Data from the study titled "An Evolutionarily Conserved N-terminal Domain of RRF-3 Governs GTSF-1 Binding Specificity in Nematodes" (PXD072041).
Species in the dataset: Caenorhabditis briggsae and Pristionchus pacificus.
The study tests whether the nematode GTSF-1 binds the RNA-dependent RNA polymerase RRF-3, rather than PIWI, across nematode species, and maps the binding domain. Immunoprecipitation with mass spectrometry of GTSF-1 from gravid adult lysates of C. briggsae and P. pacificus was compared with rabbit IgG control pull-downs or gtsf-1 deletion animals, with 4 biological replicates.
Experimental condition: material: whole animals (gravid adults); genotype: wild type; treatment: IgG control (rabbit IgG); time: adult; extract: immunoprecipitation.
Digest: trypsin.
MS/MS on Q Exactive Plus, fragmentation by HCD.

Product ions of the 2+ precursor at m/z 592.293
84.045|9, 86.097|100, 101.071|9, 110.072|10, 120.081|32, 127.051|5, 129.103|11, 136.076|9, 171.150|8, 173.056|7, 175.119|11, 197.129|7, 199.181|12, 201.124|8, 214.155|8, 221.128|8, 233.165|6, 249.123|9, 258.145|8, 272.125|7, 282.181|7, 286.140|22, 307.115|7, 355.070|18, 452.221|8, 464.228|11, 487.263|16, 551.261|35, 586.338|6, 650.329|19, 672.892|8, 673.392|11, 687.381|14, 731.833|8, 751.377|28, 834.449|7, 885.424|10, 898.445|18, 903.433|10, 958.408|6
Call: GDIFTVSAAM(+15.99)R
Chance of being right: 0.99
Order not fixed by the main ion series: G1-D2, A8-M10
Interpreted peaks: 86.10 -> Imm-L/I | 551.26 -> y5 | 120.08 -> Imm-F | 751.38 -> y7 | 286.14 -> b3 | 650.33 -> y6 | 898.45 -> y8 | 487.26 -> y5-CH4SO | 687.38 -> y7-CH4SO | 464.23 -> y4 | 175.12 -> y1 | 249.12 -> int. FT | 221.13 -> int. FT-CO | 201.12 -> int. TV | 258.15 -> a3 | 173.06 -> b2 | 834.45 -> y8-CH4SO